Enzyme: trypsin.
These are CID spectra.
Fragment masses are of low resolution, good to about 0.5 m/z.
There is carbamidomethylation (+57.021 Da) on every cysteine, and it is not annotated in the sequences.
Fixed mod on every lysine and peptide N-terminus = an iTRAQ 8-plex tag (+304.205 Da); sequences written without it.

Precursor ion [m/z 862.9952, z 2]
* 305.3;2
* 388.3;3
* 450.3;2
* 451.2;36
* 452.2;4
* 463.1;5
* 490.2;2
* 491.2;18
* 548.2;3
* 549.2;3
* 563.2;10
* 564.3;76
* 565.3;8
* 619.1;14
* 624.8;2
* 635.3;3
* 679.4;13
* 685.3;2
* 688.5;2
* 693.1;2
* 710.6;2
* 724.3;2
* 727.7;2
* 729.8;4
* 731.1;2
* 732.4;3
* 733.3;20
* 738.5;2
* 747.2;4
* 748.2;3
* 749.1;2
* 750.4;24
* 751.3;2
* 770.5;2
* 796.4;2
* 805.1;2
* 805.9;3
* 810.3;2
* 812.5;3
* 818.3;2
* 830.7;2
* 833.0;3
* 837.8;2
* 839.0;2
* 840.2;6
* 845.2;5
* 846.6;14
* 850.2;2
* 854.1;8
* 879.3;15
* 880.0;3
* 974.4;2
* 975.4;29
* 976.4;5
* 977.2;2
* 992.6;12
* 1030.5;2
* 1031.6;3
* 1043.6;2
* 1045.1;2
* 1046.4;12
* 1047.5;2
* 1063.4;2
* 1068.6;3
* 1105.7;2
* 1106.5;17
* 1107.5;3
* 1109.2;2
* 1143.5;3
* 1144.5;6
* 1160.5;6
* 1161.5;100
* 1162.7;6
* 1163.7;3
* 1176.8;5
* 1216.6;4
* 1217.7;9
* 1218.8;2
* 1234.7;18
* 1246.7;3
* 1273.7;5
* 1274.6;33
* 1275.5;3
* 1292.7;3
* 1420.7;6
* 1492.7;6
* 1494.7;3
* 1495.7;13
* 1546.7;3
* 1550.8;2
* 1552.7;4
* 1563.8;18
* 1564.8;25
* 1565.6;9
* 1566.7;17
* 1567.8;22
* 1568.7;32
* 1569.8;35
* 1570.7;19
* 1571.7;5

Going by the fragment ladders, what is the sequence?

The precursor ion at m/z 862.9952 carries charge 2+, so its neutral mass is 1723.976 Da.

y series, read from the C-terminus, beginning at water plus a proton (19.018):
y1 451.2: +432.2 = K(+304.21)
y2 564.3: +113.1 = L/I
y3 679.4: +115.1 = D
y4 750.4: +71.0 = A
y5 879.3: +128.9 = E
y6 992.6: +113.3 = L/I
y7 1106.5: +113.9 = N
y8 1234.7: +128.2 = Q
Intact peptide (MH+) less the final y ion: 490.3 = W with the terminal +304.21

b series read N-terminus first; origin at a proton (1.007):
b1 491.2: +490.2 = W with the terminal +304.21
b2 619.1: +127.9 = Q
b3 733.3: +114.2 = N
b4 846.6: +113.3 = L/I
b5 975.4: +128.8 = E
b6 1046.4: +71.0 = A
b7 1161.5: +115.1 = D
b8 1274.6: +113.1 = L/I
What remains between the final b ion and the whole peptide (MH+, less water)? 432.4 = K(+304.21)

Result: WQNLEADIK, 1723.972 Da (calculated). Telling L from I takes more than these masses.

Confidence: 0.99
Explained peaks: 451.2: y1; 452.2: y1 isotope; 491.2: b1; 564.3: y2; 565.3: y2 isotope; 619.1: b2; 679.4: y3; 732.4: y4-H2O; 733.3: b3; 750.4: y4; 751.3: y4 isotope; 846.6: b4; 854.1: parent-H2O^2; 879.3: y5; 974.4: y6-H2O; 975.4: b5; 976.4: b5 isotope; 992.6: y6; 1046.4: b6; 1047.5: b6 isotope; 1106.5: y7; 1107.5: y7 isotope; 1143.5: b7-H2O; 1144.5: b7-NH3; 1161.5: b7; 1162.7: b7 isotope; 1216.6: y8-H2O; 1217.7: y8-NH3; 1218.8: y8-NH3 isotope; 1234.7: y8; 1274.6: b8; 1275.5: b8 isotope